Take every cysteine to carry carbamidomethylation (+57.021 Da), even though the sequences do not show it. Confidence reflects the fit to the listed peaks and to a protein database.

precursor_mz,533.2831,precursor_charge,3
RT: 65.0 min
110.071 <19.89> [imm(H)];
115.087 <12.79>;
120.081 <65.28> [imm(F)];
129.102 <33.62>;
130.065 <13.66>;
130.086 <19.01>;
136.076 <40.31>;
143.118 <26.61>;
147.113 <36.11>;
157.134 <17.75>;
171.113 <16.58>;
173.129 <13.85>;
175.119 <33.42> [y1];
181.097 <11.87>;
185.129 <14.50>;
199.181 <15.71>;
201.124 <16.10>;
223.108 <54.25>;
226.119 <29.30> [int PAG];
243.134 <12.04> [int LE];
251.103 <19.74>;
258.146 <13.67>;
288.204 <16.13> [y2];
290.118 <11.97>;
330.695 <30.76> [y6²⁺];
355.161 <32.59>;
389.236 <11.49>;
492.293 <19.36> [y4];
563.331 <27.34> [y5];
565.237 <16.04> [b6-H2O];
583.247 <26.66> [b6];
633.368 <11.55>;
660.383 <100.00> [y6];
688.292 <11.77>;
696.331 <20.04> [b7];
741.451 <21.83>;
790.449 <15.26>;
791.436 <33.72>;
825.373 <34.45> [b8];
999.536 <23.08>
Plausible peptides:
1. SHGDSVLELPAGFIR	0.99
Precursor error: +0.9 ppm | Explained intensity: 45% | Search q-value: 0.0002 | Protein: GMP synthase [glutamine-hydrolyzing] (guaA, A0A857DLK2) | Observed mass: 1596.827 Da | Peptide ends: one end was not made by the enzyme

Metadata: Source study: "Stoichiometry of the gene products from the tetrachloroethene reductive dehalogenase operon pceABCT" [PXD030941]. Sample from Dehalobacter restrictus. The proteins had been digested by trypsin. The peptide ions were fragmented by HCD; the mass spectrometer was Orbitrap Exploris 480.